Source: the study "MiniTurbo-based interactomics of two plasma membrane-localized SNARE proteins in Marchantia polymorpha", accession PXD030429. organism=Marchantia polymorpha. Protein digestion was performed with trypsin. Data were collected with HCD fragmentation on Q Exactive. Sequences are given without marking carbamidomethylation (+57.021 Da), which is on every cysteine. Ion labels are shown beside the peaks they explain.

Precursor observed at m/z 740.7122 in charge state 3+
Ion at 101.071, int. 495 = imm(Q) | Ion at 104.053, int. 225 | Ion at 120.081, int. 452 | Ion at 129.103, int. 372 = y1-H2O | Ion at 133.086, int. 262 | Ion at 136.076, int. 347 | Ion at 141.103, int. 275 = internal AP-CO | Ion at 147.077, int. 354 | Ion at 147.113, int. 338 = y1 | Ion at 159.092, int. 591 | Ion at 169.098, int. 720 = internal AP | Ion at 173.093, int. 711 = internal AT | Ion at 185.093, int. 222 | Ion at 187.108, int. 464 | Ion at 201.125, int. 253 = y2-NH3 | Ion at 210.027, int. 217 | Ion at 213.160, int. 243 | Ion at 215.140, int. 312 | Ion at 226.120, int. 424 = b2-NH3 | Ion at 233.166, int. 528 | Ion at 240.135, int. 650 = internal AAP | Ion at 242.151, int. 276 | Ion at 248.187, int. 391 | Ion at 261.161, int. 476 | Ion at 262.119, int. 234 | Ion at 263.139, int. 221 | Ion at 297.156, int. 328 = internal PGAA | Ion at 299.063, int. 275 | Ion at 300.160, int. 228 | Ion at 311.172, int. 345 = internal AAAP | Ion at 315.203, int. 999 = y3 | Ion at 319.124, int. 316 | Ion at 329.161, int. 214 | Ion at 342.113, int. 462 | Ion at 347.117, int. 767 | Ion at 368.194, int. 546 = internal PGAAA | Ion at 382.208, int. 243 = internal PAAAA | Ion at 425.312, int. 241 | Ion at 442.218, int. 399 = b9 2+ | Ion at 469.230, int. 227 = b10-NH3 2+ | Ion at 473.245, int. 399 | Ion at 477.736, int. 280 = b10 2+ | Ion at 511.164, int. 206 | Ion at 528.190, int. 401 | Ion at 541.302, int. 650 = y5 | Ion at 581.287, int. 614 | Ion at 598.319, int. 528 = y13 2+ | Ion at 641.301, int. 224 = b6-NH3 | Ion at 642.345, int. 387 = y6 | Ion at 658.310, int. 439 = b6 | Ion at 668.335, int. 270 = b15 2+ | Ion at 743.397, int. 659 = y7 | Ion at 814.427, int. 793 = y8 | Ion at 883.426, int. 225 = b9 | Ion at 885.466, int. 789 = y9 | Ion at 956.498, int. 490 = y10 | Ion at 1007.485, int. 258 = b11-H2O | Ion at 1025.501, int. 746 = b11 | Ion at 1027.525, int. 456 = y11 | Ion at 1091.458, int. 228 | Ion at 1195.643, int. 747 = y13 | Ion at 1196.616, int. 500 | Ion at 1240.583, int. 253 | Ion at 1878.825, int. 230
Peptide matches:
1) NKDAQTPGAAAPAAAAATTPEPAK | firm
Modifications: none; Elemental formula: C94H154N28O34; Monoisotopic mass: 2219.1182 Da; Precursor mass error: -1.6 ppm; Backbone bonds with an ion: 13 of 23; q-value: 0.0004